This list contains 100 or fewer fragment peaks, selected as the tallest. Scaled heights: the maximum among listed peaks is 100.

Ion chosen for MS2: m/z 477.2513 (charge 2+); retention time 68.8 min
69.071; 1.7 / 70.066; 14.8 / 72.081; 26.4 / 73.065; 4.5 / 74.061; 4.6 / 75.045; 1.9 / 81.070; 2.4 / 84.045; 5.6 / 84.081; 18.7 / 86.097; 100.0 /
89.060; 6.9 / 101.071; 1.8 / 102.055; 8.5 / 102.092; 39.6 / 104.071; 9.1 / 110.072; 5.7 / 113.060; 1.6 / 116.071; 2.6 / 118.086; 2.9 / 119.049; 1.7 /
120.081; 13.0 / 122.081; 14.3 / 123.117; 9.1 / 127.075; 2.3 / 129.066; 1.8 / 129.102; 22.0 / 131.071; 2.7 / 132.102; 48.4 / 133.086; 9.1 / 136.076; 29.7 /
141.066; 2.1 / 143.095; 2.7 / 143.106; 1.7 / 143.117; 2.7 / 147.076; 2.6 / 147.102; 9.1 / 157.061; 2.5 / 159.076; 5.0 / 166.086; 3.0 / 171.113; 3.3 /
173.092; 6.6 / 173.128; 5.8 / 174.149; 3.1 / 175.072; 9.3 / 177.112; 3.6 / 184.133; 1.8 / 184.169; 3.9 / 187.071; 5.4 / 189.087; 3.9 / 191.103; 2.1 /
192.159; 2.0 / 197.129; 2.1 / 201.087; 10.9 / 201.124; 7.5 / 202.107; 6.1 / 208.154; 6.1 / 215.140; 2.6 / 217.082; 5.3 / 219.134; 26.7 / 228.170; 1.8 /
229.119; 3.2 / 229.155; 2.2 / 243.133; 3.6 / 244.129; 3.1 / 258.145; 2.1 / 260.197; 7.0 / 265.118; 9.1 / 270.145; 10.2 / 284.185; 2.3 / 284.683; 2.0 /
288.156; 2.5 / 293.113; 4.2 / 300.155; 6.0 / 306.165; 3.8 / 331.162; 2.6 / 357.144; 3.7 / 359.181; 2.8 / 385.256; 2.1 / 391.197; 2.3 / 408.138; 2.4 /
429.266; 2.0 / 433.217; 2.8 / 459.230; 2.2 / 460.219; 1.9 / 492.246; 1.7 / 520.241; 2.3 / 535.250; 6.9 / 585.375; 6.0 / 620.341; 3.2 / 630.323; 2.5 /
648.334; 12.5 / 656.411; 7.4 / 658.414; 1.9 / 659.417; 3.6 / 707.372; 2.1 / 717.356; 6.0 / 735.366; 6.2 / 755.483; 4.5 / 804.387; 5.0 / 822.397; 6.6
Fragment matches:
132.102 y1 +L
219.134 y2 +S
306.165 y3 +S
244.129 b2 +KD
391.197 b3 +F
535.250 b5 +SG
648.334 b6 +L
735.366 b7 +S
822.397 b8 +S
201.124 y2-H2O
288.156 y3-H2O
460.219 b4-H2O
630.323 b6-H2O
717.356 b7-H2O
359.181 b7-H2O 2+
804.387 b8-H2O
620.341 a6
707.372 a7
258.145 internal-SGL
84.081 immonium K-NH3
86.097 immonium L/I
120.081 immonium F
Call: KDFSGLSSL 0.99
Modified residues: none; Theoretical neutral mass: 952.4866 Da; Mass error: +1.6 ppm; Source protein: Cell division cycle-associated protein 2 (CDCA2, Q69YH5); Species: Homo sapiens; Neutral mass: 952.488 Da

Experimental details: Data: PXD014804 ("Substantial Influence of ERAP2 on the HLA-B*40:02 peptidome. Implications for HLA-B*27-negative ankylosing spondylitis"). Sample source (organism): Homo sapiens. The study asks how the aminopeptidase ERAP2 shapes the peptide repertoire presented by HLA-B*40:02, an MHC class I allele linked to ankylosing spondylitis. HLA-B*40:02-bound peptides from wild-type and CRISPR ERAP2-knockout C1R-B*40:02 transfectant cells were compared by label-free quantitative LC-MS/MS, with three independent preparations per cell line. Recorded for this sample: strain: HMy2.C1R transfected with HLA-B*40:02; material: B lymphoblastoid cells; extract: HLA class I-bound peptides (W6/32 immunoaffinity, acid elution). These peptides were analyzed without prior protease digestion. These are HCD spectra acquired on Q Exactive.